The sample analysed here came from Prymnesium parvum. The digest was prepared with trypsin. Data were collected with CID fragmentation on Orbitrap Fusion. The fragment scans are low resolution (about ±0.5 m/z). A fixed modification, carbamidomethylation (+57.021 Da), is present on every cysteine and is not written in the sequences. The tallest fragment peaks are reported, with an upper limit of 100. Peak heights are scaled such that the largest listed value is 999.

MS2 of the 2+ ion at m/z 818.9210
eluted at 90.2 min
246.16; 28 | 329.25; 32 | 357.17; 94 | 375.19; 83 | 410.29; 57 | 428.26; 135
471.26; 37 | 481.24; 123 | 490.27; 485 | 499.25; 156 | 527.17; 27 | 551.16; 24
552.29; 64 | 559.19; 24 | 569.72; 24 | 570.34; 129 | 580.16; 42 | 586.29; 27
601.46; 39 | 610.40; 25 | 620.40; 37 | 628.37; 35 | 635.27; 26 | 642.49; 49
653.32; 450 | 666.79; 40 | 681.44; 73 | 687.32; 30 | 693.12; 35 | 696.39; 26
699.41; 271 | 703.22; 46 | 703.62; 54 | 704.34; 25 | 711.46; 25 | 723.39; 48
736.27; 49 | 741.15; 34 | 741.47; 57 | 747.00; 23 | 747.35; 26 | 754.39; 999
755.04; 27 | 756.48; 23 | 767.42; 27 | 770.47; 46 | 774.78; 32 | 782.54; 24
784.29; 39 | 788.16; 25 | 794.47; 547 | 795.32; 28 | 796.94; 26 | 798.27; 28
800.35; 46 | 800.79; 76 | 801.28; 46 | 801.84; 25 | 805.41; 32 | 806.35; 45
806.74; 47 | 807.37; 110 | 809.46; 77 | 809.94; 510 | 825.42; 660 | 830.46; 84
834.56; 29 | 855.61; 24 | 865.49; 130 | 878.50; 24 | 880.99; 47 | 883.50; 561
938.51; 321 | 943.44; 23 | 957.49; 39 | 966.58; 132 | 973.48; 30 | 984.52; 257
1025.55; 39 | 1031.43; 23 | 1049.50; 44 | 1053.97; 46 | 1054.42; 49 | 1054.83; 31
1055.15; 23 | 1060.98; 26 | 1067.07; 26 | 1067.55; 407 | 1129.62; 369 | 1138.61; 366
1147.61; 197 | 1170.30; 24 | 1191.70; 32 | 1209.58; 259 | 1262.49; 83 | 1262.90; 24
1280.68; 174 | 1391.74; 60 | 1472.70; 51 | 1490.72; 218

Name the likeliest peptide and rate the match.
ATALAAAELATYDEVK
How sure: 99%

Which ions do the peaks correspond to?
y6	754.39
y7	825.42
b10	883.50
b9-H2O	794.47
parent-H2O 2+	809.94
y4	490.27
y5	653.32
y9	1067.55
b12-H2O	1129.62
y10	1138.61
y8	938.51
b8	699.41
y11	1209.58
b11	984.52
b15	1490.72
b12	1147.61
y12	1280.68
b6	499.25
b5	428.26
b11-H2O	966.58
b10-H2O	865.49
b7	570.34
b6-H2O	481.24
y7-H2O	807.37
b4	357.17
b13	1262.49
y3	375.19
b8-H2O	681.44
b7-H2O	552.29
b14	1391.74
b5-H2O	410.29
b15-H2O	1472.70
y9-H2O	1049.50
a6	471.26
a4	329.25
y2	246.16
b9-H2O 13C	795.32
y5-H2O	635.27